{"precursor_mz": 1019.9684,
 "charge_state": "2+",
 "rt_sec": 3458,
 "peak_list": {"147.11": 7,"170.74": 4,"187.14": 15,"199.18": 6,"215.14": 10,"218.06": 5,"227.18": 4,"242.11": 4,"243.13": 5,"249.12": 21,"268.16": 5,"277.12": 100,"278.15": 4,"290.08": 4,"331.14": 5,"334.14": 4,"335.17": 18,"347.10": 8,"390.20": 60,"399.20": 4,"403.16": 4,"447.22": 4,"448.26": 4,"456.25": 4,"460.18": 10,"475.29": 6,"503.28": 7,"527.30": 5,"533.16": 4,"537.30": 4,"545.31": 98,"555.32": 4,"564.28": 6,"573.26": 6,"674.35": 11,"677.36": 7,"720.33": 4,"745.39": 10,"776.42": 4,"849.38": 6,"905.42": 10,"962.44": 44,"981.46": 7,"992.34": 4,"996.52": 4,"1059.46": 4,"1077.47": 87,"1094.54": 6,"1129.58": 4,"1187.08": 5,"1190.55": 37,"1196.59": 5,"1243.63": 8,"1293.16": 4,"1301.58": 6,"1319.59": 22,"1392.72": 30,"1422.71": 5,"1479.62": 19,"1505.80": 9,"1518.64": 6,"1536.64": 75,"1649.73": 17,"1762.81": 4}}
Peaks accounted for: {"147.11": "y_1 +K", "278.15": "y_2 +M", "335.17": "y_3 +G", "448.26": "y_4 +L", "545.31": "y_5 +P", "674.35": "y_6 +E", "745.39": "y_7 +A", "905.42": "y_8 +C(cam)", "962.44": "y_9 +G", "1077.47": "y_10 +N(deam)", "1190.55": "y_11 +L", "1319.59": "y_12 +E", "1479.62": "y_13 +C(cam)", "1536.64": "y_14 +G", "1649.73": "y_15 +L", "1762.81": "y_16 +L", "277.12": "b_2 +FE", "390.20": "b_3 +L", "503.28": "b_4 +L", "720.33": "b_6 +GC(cam)", "849.38": "b_7 +E", "1059.46": "y_10-H2O", "1301.58": "y_12-H2O", "1518.64": "y_14-H2O", "249.12": "a_2", "475.29": "a_4", "199.18": "int(LL-CO)", "215.14": "int(EL-CO)", "218.06": "int(GC(cam))", "227.18": "int(LL)", "243.13": "int(EL)", "268.16": "int(PLG)", "290.08": "int(C(cam)E)", "331.14": "int(LGC(cam))", "347.10": "int(GC(cam)E)", "399.20": "int(PLGM)", "403.16": "int(C(cam)EL)", "460.18": "int(LGC(cam)E)"}
Candidate: FELLGC(cam)ELN(deam)GC(cam)AEPLGMK
Est. probability: 0.99
Calculated mass: 2037.9210 Da | Backbone bonds with an ion: 16 of 17 | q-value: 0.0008 | Measured neutral mass: 2037.922 Da

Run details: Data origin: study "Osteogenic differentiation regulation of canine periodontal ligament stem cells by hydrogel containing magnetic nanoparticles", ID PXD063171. Taxon: Canis lupus lupus. Sample conditions: material: periodontal ligament stem cells. Cleavage enzyme: trypsin. Spectra from Q Exactive.